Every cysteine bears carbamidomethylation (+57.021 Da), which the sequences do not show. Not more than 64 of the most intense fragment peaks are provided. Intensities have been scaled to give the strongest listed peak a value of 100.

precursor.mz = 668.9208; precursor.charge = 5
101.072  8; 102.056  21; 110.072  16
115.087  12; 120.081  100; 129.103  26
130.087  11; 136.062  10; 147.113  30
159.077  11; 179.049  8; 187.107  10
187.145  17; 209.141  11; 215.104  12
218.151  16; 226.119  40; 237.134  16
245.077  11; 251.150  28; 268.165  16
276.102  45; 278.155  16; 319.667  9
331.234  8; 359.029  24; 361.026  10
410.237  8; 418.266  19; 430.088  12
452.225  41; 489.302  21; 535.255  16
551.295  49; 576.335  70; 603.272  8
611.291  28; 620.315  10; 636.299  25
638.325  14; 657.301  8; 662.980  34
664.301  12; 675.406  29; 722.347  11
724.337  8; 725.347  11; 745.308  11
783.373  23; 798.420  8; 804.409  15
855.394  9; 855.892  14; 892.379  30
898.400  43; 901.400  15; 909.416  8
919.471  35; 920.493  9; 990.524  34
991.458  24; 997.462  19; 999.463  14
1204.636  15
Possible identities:
1) HLSNVSST[Phospho]GSIDM[Oxidation]VDSPQLATLADEVSASLAK selected as M+1 0.40
2) HLSNVSSTGS[Phospho]IDM[Oxidation]VDSPQLATLADEVSASLAK selected as M+1 0.35
3) HLSNVSS[Phospho]TGSIDM[Oxidation]VDSPQLATLADEVSASLAK selected as M+1 0.20
Same sequence; the site is what is uncertain.
Source protein: Microtubule-associated protein tau (MAPT, P10636)
Species: Homo sapiens
Fragment matches (top candidate):
101.072  8 <imm Q>; 102.056  21 <imm E>; 110.072  16 <imm H>
115.087  12 <unassigned>; 120.081  100 <unassigned>; 129.103  26 <y1-H2O>
130.087  11 <y1-NH3>; 136.062  10 <unassigned>; 147.113  30 <y1>
159.077  11 <unassigned>; 179.049  8 <unassigned>; 187.107  10 <unassigned>
187.145  17 <unassigned>; 209.141  11 <unassigned>; 215.104  12 <unassigned>
218.151  16 <y2>; 226.119  40 <unassigned>; 237.134  16 <unassigned>
245.077  11 <unassigned>; 251.150  28 <b2>; 268.165  16 <unassigned>
276.102  45 <unassigned>; 278.155  16 <unassigned>; 319.667  9 <b6++>
331.234  8 <y3>; 359.029  24 <unassigned>; 361.026  10 <unassigned>
410.237  8 <int(PQLA)>; 418.266  19 <y4>; 430.088  12 <unassigned>
452.225  41 <b4>; 489.302  21 <y5>; 535.255  16 <unassigned>
551.295  49 <b5>; 576.335  70 <y6>; 603.272  8 <unassigned>
611.291  28 <unassigned>; 620.315  10 <b6-H2O>; 636.299  25 <unassigned>
638.325  14 <b6>; 657.301  8 <unassigned>; 662.980  34 <unassigned>
664.301  12 <b13-H3PO4++>; 675.406  29 <y7>; 722.347  11 <unassigned>
724.337  8 <unassigned>; 725.347  11 <unassigned>; 745.308  11 <unassigned>
783.373  23 <unassigned>; 798.420  8 <unassigned>; 804.409  15 <unassigned>
855.394  9 <unassigned>; 855.892  14 <unassigned>; 892.379  30 <unassigned>
898.400  43 <unassigned>; 901.400  15 <unassigned>; 909.416  8 <unassigned>
919.471  35 <y9>; 920.493  9 <unassigned>; 990.524  34 <unassigned>
991.458  24 <unassigned>; 997.462  19 <unassigned>; 999.463  14 <unassigned>
1204.636  15 <y12>

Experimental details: organism=Homo sapiens. The sample: material: recombinant tau 0N4R protein; genotype: wild type tau; treatment: PKA then GSK-3beta phosphorylation. The protease here was trypsin. Source instrument: Q Exactive.